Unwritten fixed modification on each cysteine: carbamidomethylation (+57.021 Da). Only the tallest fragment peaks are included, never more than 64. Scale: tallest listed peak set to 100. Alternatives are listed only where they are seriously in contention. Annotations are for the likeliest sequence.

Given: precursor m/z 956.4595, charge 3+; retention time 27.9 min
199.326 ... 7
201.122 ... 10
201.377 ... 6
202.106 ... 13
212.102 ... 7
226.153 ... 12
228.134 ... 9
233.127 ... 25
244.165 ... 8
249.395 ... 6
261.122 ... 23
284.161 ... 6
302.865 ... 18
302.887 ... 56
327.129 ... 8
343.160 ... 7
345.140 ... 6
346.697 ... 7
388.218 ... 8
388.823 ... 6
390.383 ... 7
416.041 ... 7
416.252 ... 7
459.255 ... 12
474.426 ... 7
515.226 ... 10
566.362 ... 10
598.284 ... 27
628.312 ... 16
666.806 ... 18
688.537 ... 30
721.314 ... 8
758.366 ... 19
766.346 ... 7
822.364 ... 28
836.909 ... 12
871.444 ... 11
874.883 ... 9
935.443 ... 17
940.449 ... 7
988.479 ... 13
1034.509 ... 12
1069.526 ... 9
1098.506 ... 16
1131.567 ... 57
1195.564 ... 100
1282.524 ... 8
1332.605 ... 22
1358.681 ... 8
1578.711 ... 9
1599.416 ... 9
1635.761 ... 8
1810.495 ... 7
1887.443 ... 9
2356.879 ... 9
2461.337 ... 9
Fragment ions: 244.165 y2 | 388.218 y4 | 459.255 y5 | 721.314 y7 | 822.364 y8 | 935.443 y9 | 1098.506 y10 | 1195.564 y11 | 598.284 y11^2+ | 940.449 y17^2+ | 226.153 b2 | 515.226 b4 | 628.312 b5 | 988.479 b9 | 1332.605 b12 | 666.806 b12^2+ | 836.909 b15^2+ | 284.161 y3-NH3 | 758.366 y8-CH4SO | 871.444 y9-CH4SO | 1034.509 y10-CH4SO | 1131.567 y11-CH4SO | 1358.681 y13-CH4SO | 201.122 internal LS | 228.134 internal VQ | 233.127 internal PY-CO | 261.122 internal PY | 327.129 internal QTD-H2O | 343.160 internal DIN | 345.140 internal QTD
Candidates, best first:
- [Delta:H(2)C(2)]-AKCELSSSVQTDINLPYLTM[Oxidation]DASGPK | likely
Observed mass: 2866.357 Da

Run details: The sample comes from Mus musculus. Sample details: genotype: wild type; treatment: anti-MCCA antibody pull-down. The peptides result from digestion with trypsin. MS2 spectra: HCD, acquired on Q Exactive.